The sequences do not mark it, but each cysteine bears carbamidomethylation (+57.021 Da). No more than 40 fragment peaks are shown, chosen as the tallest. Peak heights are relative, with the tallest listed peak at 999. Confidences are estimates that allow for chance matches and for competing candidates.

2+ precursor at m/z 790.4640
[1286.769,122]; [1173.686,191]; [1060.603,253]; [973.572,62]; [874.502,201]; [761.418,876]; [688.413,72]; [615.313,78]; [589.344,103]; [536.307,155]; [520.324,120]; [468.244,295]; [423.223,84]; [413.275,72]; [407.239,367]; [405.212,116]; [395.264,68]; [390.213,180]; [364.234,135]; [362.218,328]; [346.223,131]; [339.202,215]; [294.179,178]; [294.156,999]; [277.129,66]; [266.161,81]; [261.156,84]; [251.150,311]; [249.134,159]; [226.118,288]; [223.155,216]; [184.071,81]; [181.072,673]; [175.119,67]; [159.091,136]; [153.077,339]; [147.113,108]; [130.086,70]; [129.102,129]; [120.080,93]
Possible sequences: {"[Carbamyl]-HLLLSVLPQLEFK": "99%"}
Elemental formula: C75H122N18O19
Intensity explained: 75%
Cleavages seen: 11 of 12
Protein match: Sister chromatid cohesion protein PDS5 homolog B (PDS5B, Q9NTI5)
Residues: 268-280
Precursor neutral mass: 1578.913 Da
Peak assignments: 120.080: immonium F, 129.102: y1-H2O, 130.086: y1-NH3, 147.113: y1, 153.077: a1, 181.072: b1, 226.118: internal PQ, 266.161: a2, 294.156: b2, 294.179: y2, 339.202: internal LPQ, 405.212: y3-H2O, 407.239: b3, 413.275: internal LLSV, 423.223: y3, 468.244: internal PQLE, 520.324: b4, 536.307: y4, 589.344: b5-H2O, 615.313: internal PQLEF, 688.413: b6-H2O, 761.418: y6, 874.502: y7, 973.572: y8, 1060.603: y9, 1173.686: y10

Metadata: Organism: Homo sapiens. The sample: clinical group: histologically normal; time: adult; material: monocytes; extract: basic reversed-phase peptide fractionation; method: basic reversed-phase fractionation, LTQ Orbitrap Elite; fraction: 06. Peptide fragmentation: HCD.